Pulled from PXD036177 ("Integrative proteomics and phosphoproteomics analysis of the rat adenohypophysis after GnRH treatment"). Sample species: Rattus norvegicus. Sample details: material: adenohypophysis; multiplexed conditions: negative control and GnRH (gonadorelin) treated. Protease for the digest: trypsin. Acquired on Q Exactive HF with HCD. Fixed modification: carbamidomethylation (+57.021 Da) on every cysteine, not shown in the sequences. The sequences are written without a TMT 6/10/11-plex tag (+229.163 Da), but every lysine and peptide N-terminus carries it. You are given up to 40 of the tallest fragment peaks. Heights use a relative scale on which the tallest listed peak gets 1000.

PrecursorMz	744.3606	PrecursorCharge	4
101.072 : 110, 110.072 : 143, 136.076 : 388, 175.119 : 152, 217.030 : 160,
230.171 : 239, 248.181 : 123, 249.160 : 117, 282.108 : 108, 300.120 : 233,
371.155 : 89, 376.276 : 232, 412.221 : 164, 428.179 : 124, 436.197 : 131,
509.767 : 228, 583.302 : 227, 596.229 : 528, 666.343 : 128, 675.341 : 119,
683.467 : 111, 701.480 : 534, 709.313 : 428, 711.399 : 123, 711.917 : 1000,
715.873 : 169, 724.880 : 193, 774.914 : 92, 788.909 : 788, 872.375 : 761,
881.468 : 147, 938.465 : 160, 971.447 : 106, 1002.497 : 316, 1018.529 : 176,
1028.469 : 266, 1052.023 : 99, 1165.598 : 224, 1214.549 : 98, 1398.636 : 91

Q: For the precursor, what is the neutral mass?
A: The value is 2973.413 Da, the product of (m/z − 1.00728) and 4.

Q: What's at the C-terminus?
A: R, arginine.

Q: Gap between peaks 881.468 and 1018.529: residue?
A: The two peaks differ by 137.061; this matches histidine (H), residue mass 137.059.

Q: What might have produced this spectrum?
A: HQGSELHFPSVQPSDAGVYICTCR, probability 0.99

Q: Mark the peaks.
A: 175.119 is y1, 436.197 is y3, 596.229 is y4, 709.313 is y5, 872.375 is y6, 971.447 is y7, 1028.469 is y8, 881.468 is b6, 1018.529 is b7, 509.767 is b7^2+, 1165.598 is b8, 583.302 is b8^2+, 675.341 is b10^2+, 724.880 is b11^2+, 788.909 is b12^2+, 938.465 is b15^2+, 1002.497 is b17^2+, 1052.023 is b18^2+, 428.179 is y6-NH3^2+, 666.343 is b10-H2O^2+, 715.873 is b11-H2O^2+, 282.108 is int PSD-H2O, 300.120 is int PSD, 371.155 is int PSDA, 412.221 is int PSVQ, 101.072 is Q immonium, 110.072 is H immonium, 136.076 is Y immonium, 230.171 is tag ion